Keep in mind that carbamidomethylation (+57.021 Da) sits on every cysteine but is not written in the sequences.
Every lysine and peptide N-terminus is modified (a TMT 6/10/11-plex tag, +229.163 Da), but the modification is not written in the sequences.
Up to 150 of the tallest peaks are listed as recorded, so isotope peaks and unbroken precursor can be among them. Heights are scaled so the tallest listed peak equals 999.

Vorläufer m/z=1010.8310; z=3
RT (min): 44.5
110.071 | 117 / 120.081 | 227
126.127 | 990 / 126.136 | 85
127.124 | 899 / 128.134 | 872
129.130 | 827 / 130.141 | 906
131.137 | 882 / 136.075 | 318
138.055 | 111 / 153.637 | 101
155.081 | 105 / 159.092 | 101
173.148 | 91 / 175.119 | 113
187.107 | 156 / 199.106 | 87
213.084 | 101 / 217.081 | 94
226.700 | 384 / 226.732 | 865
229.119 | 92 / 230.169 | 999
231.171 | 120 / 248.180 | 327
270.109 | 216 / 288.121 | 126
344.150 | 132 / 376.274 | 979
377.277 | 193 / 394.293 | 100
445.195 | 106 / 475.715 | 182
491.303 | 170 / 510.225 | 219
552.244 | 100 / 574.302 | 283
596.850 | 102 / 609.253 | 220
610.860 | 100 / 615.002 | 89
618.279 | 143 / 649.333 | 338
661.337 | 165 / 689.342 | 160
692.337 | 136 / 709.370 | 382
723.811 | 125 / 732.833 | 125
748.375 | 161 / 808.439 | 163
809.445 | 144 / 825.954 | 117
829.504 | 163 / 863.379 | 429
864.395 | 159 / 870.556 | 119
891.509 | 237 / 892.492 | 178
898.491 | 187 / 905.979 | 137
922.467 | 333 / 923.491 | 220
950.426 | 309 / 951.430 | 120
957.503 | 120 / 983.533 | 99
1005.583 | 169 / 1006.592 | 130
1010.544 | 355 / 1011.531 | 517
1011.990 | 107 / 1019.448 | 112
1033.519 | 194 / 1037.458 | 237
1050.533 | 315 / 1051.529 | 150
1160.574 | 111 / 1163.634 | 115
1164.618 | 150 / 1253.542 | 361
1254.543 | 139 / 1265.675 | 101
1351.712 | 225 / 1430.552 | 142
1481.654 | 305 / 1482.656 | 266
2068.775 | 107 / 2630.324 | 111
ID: ASGESSDSSTDLDVVSTIQNVW(diox)DK - very likely
Theoretical neutral mass: 3029.4719 Da | Precursor mass error: -0.2 ppm | Stretches of unproven order: A1-E4, T10-D11, L12-D13, S16-T17
Matched peaks: 230.169 is intact tag, 126.127 is tag reporter, 376.274 is y1, 130.141 is tag reporter, 127.124 is tag reporter, 131.137 is tag reporter, 128.134 is tag reporter, 129.130 is tag reporter, 863.379 is b7, 709.370 is y3, 1253.542 is b11, 922.467 is y5, 1050.533 is y6, 950.426 is b8, 1481.654 is b13, 574.302 is b4, 1482.656 is b13 13C, 1037.458 is b9, 1351.712 is y9, 1033.519 is y6-NH3, 377.277 is y1 13C, 491.303 is y2, 661.337 is b5, 808.439 is y4, 748.375 is b6, 864.395 is b7 13C, 1164.618 is y7 13C, 1051.529 is y6 13C, 809.445 is y4 13C, 1254.543 is b11 13C, 692.337 is y3-NH3, 344.150 is int DLD, 231.171 is intact tag 13C, 951.430 is b8 13C, 1163.634 is y7, 1019.448 is b9-H2O, 445.195 is int TDLD, 159.092 is W immonium, 126.136 is tag reporter

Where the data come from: Sample: Arabidopsis thaliana. Sample conditions: material: whole seedlings. Protein digestion was performed with trypsin. Fragmentation by HCD; spectra measured on Q Exactive.